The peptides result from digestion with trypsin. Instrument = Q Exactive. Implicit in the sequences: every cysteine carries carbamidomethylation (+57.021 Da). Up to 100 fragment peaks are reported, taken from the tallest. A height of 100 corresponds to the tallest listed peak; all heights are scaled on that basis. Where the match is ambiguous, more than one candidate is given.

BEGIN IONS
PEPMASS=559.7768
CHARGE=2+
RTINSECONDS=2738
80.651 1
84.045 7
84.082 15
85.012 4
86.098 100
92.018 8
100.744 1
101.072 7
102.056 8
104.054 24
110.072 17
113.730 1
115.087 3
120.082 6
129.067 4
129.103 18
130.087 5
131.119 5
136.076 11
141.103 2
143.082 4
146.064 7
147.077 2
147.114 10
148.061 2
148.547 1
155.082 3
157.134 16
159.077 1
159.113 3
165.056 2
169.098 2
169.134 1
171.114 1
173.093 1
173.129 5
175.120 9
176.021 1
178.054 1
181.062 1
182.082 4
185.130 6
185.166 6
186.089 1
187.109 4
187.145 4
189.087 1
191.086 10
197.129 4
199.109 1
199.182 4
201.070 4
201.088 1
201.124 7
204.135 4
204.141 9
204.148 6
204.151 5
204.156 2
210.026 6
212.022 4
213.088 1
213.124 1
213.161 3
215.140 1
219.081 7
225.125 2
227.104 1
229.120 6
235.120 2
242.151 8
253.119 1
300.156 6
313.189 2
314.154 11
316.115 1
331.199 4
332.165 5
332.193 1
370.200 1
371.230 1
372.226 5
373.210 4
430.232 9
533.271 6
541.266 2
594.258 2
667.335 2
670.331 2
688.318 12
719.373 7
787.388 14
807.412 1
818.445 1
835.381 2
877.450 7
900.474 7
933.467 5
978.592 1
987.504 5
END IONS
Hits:
1. MSLVEEGPEK (prob. 0.99)
Molecular formula: C47H79N11O18S | Mass error: +5.8 ppm | Backbone bonds with an ion: 7 of 9 | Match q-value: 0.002
Assignments: 86.098: immonium L/I; 104.054: immonium M; 129.103: y1-H2O; 84.082: immonium K-NH3; 787.388: y7; 688.318: y6; 314.154: b3-H2O; 191.086: a2; 147.114: y1; 430.232: y4; 102.056: immonium E; 84.045: immonium E-H2O; 900.474: y8; 219.081: b2; 987.504: y9; 332.165: b3; 130.087: y1-NH3; 201.070: b2-H2O; 373.210: y3; 541.266: y5-H2O; 316.115: internal EEG